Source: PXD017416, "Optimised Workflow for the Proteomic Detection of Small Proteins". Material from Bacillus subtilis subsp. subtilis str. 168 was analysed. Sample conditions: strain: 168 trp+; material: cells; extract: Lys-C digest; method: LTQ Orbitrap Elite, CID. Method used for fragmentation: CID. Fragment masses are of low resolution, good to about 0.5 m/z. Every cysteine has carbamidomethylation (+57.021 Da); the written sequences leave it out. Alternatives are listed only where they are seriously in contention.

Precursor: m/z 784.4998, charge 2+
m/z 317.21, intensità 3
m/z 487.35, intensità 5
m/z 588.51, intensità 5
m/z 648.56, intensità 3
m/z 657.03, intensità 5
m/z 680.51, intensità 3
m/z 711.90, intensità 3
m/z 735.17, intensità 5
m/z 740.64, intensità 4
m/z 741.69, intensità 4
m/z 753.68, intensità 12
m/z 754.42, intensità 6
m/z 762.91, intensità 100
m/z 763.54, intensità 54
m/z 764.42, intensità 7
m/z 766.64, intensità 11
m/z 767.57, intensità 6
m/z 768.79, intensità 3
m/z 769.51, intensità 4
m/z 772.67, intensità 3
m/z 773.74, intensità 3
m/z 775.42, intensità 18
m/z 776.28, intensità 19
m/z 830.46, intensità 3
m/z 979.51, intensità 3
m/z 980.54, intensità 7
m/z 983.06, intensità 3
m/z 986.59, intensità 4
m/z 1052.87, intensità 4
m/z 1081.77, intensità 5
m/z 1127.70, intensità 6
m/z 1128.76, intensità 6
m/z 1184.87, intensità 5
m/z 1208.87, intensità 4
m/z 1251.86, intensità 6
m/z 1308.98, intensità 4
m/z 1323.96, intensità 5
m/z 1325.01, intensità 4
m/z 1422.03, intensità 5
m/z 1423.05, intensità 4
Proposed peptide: [+43.0058]-VIKVVREITGLGLK
Assignment confidence: 75%
Not ruled out: -
Neutral mass: 1566.985 Da
Interpreted peaks: 317.21 y3, 487.35 y5, 588.51 y6, 657.03 y12(2+), 775.42 prec-H2O(2+), 830.46 y8, 986.59 y9, 1081.77 b9, 1184.87 y11, 1251.86 b11, 1308.98 b12, 1422.03 b13, 1423.05 b13 iso1